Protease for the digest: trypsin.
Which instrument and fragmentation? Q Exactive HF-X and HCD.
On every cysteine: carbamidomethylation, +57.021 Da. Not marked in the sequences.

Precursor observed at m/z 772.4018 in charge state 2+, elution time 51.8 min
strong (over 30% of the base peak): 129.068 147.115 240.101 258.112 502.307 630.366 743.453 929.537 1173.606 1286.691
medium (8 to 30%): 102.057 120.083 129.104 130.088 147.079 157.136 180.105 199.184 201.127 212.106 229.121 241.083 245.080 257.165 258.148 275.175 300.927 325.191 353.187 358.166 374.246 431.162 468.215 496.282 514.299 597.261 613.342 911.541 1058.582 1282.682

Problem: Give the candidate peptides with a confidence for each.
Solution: {"EQIDEWIQQVQK": "almost certain"}

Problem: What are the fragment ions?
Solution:
240.101: b2-H2O
258.112: b2
743.453: y6
1173.606: y9
630.366: y5
929.537: y7
147.115: y1
1286.691: y10
502.307: y4
353.187: b3-H2O
245.080: internal-DE
597.261: b5-H2O
468.215: b4-H2O
229.121: internal-ID
613.342: y5-NH3
129.104: y1-H2O
1058.582: y8
374.246: y3
275.175: y2
358.166: internal-IDE
258.148: y2-NH3
102.057: a1
241.083: b2-NH3
201.127: internal-ID-CO
130.088: y1-NH3
431.162: internal-DEW
257.165: y2-H2O

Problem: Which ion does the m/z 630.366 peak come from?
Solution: The m/z 630.366 peak is y5, meaning the last 5 residues (QQVQK), charge 1+.